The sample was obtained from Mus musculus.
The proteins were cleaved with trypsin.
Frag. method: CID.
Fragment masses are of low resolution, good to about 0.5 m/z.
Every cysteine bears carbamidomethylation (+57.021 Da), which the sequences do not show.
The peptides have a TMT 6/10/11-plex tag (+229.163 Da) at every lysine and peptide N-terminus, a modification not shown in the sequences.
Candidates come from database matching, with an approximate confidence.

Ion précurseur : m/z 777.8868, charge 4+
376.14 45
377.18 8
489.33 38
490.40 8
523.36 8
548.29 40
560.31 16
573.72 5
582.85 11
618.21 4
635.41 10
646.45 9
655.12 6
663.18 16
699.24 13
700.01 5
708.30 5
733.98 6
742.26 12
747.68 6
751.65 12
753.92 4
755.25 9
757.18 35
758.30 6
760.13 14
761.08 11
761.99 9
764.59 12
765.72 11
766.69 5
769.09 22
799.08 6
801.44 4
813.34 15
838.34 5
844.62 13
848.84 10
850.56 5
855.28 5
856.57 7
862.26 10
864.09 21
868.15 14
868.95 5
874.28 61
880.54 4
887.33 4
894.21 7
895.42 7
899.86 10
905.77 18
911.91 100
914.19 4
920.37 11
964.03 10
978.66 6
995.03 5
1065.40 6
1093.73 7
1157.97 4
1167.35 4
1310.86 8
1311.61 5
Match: QFLDCSTTQSDLTLCEGFSEALK
Estimated probability: 99%
Modifications: only the fixed ones
Formula: C128[13C]8H216N30[15N]2O46S2
Calculated monoisotopic mass: 3107.5197 Da
Mass error: -0.5 ppm
Share of listed intensity explained: 33%
Backbone bonds with an ion: 12 of 22
Protein match: Coiled-coil-helix-coiled-coil-helix domain containing 10 (Chchd10, Q7TNL9)
Species: Mus musculus
Measured neutral mass: 3107.518 Da
Interpreted peaks: 376.14 -> y1 | 377.18 -> y1 13C | 489.33 -> y2 | 490.40 -> y2 13C | 560.31 -> y3 | 618.21 -> b3 | 635.41 -> y9++ | 742.26 -> y11++ | 757.18 -> b11++ | 799.08 -> y12++ | 813.34 -> b12++ | 856.57 -> y13++ | 864.09 -> b13++ | 899.86 -> y14++ | 920.37 -> b14++ | 964.03 -> y15++ | 1093.73 -> b17++ | 1157.97 -> b18-H2O++ | 1310.86 -> b21++